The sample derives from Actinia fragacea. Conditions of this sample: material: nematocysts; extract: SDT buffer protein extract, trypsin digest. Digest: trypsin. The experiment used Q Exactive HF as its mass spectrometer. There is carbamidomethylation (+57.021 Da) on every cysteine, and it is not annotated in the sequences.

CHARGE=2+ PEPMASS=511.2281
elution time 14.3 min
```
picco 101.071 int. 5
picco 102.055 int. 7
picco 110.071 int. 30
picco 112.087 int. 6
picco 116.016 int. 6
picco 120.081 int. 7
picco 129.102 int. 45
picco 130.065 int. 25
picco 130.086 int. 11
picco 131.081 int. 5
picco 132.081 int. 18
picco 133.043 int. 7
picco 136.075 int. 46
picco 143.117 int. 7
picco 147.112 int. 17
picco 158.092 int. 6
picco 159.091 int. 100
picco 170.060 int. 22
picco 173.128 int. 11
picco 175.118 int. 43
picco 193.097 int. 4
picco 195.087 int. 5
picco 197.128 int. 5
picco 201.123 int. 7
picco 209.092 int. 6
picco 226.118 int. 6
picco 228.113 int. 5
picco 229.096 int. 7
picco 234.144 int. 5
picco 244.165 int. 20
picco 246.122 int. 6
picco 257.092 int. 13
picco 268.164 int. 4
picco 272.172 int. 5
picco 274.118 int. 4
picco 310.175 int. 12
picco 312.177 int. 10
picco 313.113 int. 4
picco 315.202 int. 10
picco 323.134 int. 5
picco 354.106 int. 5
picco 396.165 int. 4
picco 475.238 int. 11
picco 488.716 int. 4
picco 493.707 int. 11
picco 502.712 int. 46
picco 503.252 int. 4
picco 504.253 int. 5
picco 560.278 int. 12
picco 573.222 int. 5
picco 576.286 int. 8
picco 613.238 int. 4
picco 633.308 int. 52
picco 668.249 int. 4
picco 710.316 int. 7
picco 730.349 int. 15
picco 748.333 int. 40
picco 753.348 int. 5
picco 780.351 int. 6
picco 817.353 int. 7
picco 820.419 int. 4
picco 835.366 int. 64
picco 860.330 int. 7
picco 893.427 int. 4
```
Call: WSDGTYHR
Match confidence: confident
Matched intensity: 53%
Bonds covered: 7 of 7
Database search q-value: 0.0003
Precursor neutral mass: 1020.442 Da
Residues the ladder does not order: none
Peaks accounted for: 159.091 immonium W, 835.366 y7, 633.308 y5, 502.712 prec-17^2+, 136.075 immonium Y, 175.118 y1, 748.333 y6, 110.071 immonium H, 475.238 y3, 312.177 y2, 576.286 y4, 817.353 y7-18, 158.092 y1-17, 112.087 immonium R-17, 246.122 a2, 274.118 b2